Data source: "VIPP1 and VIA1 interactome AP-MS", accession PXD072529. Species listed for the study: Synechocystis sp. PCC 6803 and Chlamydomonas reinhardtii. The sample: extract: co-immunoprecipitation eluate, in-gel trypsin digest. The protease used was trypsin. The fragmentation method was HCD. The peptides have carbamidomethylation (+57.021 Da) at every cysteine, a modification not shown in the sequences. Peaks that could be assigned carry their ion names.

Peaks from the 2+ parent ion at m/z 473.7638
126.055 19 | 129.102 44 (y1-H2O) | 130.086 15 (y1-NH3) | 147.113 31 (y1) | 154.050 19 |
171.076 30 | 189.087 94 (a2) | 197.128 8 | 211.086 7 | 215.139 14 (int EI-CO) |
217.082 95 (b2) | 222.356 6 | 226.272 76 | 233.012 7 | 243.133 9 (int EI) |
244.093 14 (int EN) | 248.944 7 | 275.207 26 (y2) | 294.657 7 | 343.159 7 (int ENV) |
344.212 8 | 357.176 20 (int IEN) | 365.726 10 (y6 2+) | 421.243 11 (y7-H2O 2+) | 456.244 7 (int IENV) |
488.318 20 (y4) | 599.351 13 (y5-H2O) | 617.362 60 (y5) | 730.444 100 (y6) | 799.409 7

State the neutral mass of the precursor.
Using (m/z − 1.00728) × 2, the mass is 945.513 Da.

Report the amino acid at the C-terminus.
K, lysine.

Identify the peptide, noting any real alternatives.
SEIENVKK, probability 0.99

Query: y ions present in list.
y1, y2, y4, y5 and y6.

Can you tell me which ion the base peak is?
m/z 730.444 is identified as y6, representing the last 6 residues (IENVKK), charge 1+.